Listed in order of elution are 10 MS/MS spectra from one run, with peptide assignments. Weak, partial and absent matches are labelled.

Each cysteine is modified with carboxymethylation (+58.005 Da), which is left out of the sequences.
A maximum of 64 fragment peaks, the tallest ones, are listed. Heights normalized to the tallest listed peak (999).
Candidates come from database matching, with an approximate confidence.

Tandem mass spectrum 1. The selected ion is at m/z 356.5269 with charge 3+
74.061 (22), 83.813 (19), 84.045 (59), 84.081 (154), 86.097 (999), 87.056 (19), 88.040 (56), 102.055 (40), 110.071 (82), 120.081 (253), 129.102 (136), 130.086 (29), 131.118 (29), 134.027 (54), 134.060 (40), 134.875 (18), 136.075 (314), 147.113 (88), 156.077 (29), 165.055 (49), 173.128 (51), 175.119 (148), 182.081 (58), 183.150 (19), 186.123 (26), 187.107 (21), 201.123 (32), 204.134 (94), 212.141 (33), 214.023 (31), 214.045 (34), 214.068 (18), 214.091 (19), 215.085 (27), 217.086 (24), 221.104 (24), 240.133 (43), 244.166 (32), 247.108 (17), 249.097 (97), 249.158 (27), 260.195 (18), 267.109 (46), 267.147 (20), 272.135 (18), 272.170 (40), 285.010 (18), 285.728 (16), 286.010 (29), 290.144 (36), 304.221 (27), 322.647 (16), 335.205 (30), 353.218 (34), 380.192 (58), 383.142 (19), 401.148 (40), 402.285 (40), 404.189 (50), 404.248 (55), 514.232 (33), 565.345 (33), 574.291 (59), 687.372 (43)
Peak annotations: no ion series assigned
Proposed sequence: unidentified
Precursor neutral mass: 1066.559 Da

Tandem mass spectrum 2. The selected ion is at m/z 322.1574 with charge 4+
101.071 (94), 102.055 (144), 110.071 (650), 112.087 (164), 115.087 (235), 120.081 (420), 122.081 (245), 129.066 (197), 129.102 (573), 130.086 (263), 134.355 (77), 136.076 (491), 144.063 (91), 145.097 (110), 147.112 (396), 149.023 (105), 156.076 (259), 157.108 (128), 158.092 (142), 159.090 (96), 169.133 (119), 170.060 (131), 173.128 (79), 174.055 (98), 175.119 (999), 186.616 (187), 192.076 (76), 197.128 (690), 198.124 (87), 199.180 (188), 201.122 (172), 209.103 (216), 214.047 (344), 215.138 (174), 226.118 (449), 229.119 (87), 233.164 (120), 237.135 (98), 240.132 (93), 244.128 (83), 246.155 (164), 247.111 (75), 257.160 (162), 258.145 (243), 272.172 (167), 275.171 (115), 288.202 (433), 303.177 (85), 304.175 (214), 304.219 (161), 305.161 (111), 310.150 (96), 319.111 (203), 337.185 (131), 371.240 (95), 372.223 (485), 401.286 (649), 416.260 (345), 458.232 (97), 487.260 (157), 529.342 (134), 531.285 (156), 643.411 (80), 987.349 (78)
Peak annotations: no ion series assigned
Proposed sequence: no reliable match
Precursor neutral mass: 1284.600 Da

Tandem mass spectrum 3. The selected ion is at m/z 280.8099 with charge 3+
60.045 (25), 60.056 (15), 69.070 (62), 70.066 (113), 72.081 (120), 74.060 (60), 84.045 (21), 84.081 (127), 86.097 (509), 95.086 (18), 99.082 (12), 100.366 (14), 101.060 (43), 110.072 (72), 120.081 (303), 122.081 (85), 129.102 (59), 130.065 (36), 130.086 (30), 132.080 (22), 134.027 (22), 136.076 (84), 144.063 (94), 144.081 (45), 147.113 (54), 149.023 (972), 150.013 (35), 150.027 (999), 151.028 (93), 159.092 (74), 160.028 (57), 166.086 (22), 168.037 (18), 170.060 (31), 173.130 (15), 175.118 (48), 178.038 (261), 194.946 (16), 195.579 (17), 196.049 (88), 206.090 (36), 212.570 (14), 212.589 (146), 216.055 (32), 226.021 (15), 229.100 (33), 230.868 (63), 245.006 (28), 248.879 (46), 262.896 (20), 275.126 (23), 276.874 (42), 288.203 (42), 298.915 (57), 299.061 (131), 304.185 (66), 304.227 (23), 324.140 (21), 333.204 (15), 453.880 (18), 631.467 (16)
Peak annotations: no ion series assigned
Proposed sequence: no peptide assigned
Precursor neutral mass: 839.408 Da

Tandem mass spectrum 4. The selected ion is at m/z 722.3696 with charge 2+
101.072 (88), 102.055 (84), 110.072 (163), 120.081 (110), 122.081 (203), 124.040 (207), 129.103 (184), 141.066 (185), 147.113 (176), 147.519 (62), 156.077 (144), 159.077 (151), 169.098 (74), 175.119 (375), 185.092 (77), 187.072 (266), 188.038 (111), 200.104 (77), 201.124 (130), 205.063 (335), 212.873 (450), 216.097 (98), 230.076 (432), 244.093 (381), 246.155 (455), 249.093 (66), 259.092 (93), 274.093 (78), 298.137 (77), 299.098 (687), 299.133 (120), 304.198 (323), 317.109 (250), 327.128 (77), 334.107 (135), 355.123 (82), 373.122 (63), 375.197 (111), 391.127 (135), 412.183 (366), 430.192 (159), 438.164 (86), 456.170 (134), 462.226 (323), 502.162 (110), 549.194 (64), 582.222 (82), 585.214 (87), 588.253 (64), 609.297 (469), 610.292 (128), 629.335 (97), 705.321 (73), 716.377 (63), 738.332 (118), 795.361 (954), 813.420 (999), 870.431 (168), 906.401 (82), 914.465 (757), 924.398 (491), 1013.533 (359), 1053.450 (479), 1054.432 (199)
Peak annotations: no ion series assigned
Proposed sequence: no reliable match
Precursor neutral mass: 1442.725 Da

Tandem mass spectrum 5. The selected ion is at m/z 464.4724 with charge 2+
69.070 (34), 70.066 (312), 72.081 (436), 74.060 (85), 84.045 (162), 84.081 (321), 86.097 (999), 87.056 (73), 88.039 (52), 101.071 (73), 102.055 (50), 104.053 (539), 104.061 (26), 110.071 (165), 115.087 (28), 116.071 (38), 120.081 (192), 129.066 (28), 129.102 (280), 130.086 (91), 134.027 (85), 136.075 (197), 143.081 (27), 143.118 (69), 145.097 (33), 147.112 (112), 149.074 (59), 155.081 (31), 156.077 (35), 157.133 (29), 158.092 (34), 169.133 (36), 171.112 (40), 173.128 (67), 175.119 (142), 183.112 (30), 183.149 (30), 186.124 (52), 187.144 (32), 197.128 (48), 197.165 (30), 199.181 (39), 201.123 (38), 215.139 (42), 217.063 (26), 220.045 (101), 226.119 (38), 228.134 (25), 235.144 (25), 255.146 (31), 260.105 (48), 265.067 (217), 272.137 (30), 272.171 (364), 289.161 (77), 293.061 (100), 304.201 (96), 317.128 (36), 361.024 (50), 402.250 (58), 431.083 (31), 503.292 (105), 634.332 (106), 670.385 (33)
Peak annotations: no ion series assigned
Proposed sequence: no peptide assigned
Precursor neutral mass: 926.930 Da

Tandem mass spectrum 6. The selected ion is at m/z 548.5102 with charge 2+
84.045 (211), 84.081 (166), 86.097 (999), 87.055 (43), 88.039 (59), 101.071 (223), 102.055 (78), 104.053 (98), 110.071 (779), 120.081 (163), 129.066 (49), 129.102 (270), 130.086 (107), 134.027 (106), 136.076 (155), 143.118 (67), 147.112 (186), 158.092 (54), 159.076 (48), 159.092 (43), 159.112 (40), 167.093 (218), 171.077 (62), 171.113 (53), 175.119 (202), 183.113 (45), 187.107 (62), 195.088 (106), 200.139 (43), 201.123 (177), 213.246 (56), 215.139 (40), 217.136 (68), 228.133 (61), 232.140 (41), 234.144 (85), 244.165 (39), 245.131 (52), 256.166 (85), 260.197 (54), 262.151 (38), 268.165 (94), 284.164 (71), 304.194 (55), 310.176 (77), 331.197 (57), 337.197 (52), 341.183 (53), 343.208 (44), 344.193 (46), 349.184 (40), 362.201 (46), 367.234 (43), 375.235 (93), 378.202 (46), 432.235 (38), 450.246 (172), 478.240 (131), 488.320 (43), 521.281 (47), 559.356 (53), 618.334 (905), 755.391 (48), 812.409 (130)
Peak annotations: no ion series assigned
Proposed sequence: no reliable match
Precursor neutral mass: 1095.006 Da

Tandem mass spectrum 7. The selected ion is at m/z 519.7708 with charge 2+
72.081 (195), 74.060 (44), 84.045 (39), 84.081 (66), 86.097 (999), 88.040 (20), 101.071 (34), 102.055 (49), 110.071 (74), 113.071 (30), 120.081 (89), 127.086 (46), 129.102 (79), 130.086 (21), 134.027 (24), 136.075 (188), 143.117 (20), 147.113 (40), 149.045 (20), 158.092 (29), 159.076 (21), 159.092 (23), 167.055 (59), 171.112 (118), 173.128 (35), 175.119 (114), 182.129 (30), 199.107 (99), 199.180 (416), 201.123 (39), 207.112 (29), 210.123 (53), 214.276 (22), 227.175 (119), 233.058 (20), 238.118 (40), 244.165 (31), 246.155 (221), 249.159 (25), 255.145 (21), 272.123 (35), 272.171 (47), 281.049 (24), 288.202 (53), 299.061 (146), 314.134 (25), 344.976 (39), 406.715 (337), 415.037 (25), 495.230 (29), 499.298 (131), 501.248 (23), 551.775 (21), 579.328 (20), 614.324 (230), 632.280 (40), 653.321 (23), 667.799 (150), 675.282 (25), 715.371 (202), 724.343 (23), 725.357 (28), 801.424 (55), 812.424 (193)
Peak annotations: no ion series assigned
Proposed sequence: no peptide assigned
Precursor neutral mass: 1037.527 Da

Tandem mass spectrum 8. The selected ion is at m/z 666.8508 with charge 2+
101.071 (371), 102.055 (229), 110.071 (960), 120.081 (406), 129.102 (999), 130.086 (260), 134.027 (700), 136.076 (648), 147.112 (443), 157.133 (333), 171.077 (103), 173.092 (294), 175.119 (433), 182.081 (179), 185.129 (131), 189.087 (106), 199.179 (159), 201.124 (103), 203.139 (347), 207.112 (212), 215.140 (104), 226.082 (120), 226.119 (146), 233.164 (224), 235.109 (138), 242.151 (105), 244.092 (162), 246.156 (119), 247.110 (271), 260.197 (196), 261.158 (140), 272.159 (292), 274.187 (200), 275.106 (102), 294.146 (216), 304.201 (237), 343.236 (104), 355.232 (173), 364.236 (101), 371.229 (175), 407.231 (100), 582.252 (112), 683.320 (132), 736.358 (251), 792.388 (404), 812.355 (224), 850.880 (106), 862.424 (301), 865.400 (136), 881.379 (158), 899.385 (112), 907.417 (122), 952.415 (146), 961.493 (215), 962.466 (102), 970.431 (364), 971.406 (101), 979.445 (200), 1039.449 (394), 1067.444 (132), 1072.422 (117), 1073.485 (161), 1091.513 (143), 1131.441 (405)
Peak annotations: y1 +K = 147.112, y2 +I = 260.197, y8 = 962.466, y9 +E = 1091.513, b3 +KLE = 371.229, y1-H2O = 129.102, y1-NH3 = 130.086, a3 = 343.236, immonium E = 102.055
Proposed sequence: KLEDTLEEDIK - 0.60
Precursor neutral mass: 1331.687 Da

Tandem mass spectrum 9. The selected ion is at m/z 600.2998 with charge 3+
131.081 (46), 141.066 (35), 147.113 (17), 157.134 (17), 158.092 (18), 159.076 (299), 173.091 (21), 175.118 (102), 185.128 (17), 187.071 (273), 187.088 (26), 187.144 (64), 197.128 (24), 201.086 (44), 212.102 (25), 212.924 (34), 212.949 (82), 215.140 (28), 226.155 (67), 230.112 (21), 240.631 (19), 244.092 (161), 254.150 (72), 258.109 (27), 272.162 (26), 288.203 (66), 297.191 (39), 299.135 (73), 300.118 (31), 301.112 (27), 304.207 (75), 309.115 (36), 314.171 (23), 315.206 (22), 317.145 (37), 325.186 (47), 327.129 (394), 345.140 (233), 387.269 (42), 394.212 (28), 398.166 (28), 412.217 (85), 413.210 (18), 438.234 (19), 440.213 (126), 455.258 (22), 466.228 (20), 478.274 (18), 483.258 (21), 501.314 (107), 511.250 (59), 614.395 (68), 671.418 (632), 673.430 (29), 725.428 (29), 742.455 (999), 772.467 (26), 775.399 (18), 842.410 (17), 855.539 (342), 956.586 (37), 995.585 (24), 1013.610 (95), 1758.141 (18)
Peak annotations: no ion series assigned
Proposed sequence: unidentified
Precursor neutral mass: 1797.878 Da

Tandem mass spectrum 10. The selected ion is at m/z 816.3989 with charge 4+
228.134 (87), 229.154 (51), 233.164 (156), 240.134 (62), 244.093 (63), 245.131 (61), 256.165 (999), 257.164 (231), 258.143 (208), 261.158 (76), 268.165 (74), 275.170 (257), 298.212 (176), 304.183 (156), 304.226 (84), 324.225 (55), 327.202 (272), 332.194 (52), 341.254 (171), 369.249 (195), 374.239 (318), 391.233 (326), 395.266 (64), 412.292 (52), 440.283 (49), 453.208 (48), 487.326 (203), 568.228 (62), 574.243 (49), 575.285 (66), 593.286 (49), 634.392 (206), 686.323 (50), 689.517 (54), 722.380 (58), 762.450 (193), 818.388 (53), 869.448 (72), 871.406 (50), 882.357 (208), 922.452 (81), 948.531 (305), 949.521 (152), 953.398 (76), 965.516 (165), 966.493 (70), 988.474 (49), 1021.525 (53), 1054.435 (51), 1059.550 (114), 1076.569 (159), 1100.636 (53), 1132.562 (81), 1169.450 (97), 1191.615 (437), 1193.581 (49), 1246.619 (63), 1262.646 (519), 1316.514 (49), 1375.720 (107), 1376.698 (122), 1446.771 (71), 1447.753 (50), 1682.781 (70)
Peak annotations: no ion series assigned
Proposed sequence: unidentified
Precursor neutral mass: 3261.566 Da

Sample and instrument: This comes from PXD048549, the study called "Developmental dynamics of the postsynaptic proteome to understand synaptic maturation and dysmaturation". Species in the dataset: Callithrix jacchus and Mus musculus. The study tracks how the protein composition of the postsynaptic density changes during brain development in mice (2 to 12 weeks) and common marmosets (0 to 24 months) using label-free proteomics of purified postsynaptic density fractions. This dataset holds a single marmoset brain run, so it supports no within-dataset comparison. Sample conditions: health: normal; time: adult; extract: postsynaptic density fraction. Peptides were generated by digestion with trypsin. MS2 spectra: HCD, acquired on Q Exactive HF-X.